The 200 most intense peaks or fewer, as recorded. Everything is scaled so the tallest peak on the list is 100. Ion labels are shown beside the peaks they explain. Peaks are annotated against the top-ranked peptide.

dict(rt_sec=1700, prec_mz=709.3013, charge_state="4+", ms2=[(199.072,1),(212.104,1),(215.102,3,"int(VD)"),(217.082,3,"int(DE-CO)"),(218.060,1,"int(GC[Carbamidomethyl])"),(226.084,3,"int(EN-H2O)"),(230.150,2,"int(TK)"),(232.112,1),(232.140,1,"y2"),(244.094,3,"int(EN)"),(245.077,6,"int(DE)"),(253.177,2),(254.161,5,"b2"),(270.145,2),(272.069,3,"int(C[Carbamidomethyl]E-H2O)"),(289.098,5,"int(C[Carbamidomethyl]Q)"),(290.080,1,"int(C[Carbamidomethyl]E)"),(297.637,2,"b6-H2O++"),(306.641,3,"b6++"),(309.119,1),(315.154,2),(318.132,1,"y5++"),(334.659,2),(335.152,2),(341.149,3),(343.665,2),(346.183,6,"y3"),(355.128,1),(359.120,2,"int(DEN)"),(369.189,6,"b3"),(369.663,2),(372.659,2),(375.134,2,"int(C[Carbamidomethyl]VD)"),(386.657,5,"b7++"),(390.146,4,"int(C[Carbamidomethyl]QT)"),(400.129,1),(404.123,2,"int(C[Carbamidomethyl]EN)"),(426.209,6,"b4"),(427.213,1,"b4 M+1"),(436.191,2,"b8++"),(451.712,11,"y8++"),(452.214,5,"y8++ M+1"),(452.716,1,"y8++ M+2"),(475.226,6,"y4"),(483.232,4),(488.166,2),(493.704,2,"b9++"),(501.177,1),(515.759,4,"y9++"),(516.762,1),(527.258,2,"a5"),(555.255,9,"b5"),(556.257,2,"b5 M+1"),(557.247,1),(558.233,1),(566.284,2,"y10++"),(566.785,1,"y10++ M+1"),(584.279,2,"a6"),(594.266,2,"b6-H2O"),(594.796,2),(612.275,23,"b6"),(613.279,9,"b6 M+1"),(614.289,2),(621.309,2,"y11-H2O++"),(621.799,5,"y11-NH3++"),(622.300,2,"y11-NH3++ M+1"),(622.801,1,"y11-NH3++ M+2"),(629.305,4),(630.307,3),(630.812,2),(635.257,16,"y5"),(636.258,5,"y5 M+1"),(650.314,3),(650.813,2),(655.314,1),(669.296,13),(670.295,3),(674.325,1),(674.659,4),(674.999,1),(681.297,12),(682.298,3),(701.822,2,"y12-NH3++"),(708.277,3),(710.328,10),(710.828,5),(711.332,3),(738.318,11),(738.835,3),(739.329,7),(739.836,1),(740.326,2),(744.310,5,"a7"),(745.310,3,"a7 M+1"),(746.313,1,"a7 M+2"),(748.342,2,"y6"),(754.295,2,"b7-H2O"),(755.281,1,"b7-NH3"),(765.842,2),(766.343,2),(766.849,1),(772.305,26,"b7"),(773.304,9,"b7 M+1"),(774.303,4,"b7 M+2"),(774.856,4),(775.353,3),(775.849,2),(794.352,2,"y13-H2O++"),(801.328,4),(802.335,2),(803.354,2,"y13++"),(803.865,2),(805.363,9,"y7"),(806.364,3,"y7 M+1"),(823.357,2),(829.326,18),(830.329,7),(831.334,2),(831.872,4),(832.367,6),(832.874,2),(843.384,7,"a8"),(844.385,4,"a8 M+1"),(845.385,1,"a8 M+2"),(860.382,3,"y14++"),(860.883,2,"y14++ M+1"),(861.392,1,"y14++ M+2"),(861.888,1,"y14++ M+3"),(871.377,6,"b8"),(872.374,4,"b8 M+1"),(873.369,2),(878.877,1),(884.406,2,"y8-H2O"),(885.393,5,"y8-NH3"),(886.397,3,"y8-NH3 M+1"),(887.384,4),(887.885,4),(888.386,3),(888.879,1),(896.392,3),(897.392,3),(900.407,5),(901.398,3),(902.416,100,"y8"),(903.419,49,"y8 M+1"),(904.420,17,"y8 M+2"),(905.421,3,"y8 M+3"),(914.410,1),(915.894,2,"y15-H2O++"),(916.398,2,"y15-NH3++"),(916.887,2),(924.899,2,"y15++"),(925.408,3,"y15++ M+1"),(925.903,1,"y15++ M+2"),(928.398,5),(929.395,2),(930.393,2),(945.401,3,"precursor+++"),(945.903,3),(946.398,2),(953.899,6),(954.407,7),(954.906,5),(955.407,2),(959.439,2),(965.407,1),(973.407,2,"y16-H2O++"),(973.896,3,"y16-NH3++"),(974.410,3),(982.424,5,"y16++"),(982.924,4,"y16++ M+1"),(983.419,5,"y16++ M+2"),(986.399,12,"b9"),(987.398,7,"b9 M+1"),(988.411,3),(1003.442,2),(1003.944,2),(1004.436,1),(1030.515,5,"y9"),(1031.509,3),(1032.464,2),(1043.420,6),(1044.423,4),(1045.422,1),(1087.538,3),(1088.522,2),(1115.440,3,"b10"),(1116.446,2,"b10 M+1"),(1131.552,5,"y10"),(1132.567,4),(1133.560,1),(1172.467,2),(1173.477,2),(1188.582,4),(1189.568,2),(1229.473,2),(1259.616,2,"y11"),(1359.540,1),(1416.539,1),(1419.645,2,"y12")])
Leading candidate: RPDGEGC[Carbamidomethyl]VDENE[Carbamidomethyl]C[Carbamidomethyl]QTKPGIC[Carbamidomethyl]ENGR, probability 0.40 or RPDGEGC[Carbamidomethyl]VDE[Carbamidomethyl]NEC[Carbamidomethyl]QTKPGIC[Carbamidomethyl]ENGR, probability 0.20 or [Carbamidomethyl]-RPDGEGC[Carbamidomethyl]VDENEC[Carbamidomethyl]QTKPGIC[Carbamidomethyl]ENGR, probability 0.05
Measured neutral mass: 2833.176 Da

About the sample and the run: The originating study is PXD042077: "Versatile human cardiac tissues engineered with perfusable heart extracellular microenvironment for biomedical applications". Sample origin: Sus scrofa domesticus. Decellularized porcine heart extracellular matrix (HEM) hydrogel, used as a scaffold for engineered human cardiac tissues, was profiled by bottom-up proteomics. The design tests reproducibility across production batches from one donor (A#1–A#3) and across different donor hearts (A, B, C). Experimental condition: material: decellularized heart extracellular matrix hydrogel. Protease used: trypsin. Setup: Q Exactive HF, HCD.